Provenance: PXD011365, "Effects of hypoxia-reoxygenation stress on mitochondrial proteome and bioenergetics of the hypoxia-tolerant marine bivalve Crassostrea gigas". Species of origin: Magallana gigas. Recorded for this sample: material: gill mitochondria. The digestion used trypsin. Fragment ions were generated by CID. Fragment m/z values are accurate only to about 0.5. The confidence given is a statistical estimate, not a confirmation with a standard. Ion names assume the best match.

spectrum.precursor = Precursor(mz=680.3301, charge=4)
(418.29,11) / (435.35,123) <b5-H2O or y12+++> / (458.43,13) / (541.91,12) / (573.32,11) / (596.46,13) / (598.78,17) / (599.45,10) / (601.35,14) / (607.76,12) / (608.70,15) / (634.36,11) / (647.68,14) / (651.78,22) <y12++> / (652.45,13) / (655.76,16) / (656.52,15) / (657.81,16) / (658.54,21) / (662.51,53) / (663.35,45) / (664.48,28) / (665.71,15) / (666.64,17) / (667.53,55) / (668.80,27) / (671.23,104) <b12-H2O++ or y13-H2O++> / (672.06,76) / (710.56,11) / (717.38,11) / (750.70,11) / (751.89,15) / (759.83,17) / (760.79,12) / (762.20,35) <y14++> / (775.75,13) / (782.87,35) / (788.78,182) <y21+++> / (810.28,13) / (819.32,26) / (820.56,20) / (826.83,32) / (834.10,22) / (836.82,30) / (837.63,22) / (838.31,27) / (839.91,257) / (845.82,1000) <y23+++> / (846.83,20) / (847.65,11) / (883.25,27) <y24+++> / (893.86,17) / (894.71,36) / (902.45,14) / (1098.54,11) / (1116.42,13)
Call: ALGNPDHEFTNYGTGNKDTLDTIPK
Confidence: 99%
Chemical formula: C118H180N32O42
Calculated monoisotopic mass: 2717.2933 Da
Error: -0.7 ppm
Share of listed intensity explained: 55%
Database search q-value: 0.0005
Neutral mass: 2717.291 Da
Order not shown by the fragments: G3-N4, P5-N11, Y12-G13, T14-K25